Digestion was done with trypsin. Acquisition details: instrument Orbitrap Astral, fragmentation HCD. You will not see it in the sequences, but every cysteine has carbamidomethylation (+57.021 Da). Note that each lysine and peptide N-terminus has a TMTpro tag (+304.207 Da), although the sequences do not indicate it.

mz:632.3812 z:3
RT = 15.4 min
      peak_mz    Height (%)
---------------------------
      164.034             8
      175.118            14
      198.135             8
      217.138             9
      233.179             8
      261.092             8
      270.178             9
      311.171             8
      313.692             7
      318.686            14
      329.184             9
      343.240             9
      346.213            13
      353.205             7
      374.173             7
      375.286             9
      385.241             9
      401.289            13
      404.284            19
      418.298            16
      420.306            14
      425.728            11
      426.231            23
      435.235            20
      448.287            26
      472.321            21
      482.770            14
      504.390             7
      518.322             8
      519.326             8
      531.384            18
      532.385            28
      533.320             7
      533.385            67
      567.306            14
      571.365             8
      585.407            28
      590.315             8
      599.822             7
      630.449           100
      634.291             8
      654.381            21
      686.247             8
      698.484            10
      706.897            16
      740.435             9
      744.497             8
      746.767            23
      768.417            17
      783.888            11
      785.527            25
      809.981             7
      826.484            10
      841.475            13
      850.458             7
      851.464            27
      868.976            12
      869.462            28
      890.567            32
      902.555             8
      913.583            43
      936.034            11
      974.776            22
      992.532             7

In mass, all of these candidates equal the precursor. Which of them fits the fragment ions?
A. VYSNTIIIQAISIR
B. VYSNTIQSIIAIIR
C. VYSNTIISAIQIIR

Answer: B, VYSNTIQSIIAIIR.

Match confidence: 0.99
Peak identities: 175.12: y1, 311.17: internal-NTI-H2O, 329.18: internal-NTI, 385.24: internal-SIIA, 401.29: y3, 404.28: b1, 448.29: y8-H2O 2+, 472.32: y4, 585.41: y5, 654.38: b3, 698.48: y6, 768.42: b4, 785.53: y7, 841.48: a5, 851.46: b5-H2O, 869.46: b5, 913.58: y8